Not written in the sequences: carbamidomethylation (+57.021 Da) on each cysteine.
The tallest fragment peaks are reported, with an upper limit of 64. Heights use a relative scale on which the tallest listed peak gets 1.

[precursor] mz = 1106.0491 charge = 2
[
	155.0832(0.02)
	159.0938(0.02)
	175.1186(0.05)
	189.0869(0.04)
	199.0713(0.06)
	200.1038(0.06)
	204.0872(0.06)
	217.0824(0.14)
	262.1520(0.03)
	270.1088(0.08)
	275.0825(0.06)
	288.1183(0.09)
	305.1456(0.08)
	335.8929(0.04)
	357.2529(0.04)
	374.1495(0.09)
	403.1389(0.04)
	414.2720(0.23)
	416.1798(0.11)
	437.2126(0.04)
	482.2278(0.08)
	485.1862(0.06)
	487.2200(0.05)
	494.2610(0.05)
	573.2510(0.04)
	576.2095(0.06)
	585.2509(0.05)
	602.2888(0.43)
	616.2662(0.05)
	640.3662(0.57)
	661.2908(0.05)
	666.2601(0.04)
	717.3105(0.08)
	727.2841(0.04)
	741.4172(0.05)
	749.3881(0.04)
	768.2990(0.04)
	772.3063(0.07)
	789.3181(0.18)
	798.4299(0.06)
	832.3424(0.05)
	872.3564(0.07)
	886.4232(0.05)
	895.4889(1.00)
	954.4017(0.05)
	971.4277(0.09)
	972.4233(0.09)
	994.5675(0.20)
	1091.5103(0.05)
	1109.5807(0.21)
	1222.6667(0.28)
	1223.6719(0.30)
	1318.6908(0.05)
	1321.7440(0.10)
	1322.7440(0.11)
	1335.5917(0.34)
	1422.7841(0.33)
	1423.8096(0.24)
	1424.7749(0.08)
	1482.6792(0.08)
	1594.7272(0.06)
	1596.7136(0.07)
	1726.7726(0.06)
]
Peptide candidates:
- DTAQCNVTVLDVPGTPEGPLK (0.99)
Modifications: only the fixed ones | Formula: C94H155N25O34S | Bonds covered: 15 of 20 | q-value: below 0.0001 | Observed mass: 2210.084 Da | Order not fixed by the main ion series: D1-T2, N6-V7, P16-E17, P19-K21
Annotated peaks: 155.08 (internal-PG) | 189.09 (a2) | 199.07 (b2-H2O) | 200.10 (internal-AQ) | 217.08 (b2) | 270.11 (b3-H2O) | 275.08 (internal-CN) | 288.12 (b3) | 357.25 (y3) | 374.15 (internal-CNV) | 403.14 (internal-QCN) | 414.27 (y4) | 416.18 (b4) | 482.23 (internal-PGTPE) | 494.26 (internal-PEGPL) | 576.21 (b5) | 640.37 (y6) | 741.42 (y7) | 772.31 (b7-NH3) | 789.32 (b7) | 798.43 (y8) | 872.36 (b8-H2O) | 895.49 (y9) | 971.43 (b9-H2O) | 972.42 (b9-NH3) | 994.57 (y10) | 1109.58 (y11) | 1222.67 (y12) | 1223.67 (y12 isotope) | 1321.74 (y13) | 1322.74 (y13 isotope) | 1422.78 (y14)

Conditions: Proteins were cut into peptides with trypsin. Fragmentation = HCD.